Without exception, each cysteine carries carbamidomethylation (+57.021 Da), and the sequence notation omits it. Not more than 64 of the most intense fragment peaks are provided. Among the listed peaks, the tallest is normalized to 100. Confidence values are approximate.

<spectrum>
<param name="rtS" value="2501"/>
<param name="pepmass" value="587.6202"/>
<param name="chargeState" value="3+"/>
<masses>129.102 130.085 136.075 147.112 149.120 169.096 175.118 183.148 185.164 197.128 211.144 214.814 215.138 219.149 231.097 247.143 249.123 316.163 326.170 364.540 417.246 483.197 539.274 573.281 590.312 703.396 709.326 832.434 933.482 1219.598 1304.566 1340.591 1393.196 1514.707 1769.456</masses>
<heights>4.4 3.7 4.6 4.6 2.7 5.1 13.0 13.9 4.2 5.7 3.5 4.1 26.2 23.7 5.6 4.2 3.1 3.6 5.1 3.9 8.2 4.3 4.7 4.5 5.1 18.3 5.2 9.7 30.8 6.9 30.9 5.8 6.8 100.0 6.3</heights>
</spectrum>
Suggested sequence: VFPIEQDRDEDLER
ID confidence: high, 90%
Alternatives: none
Chemical formula: C75H117N21O28; Calculated mass: 1759.8377 Da; Error: +0.6 ppm; Intensity explained: 52%; Bond coverage: 5 of 13; Neutral mass: 1759.839 Da
Assignments: 175.118 [y1], 183.148 [PI-28 internal], 211.144 [PI internal], 219.149 [a2], 247.143 [b2], 417.246 [y3], 709.326 [y11(2+)], 1304.566 [y10], 1514.707 [y12]

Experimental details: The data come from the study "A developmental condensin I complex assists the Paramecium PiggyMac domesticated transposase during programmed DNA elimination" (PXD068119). Species sampled: Paramecium tetraurelia. Protease for the digest: trypsin. Data acquired on timsTOF Pro 2.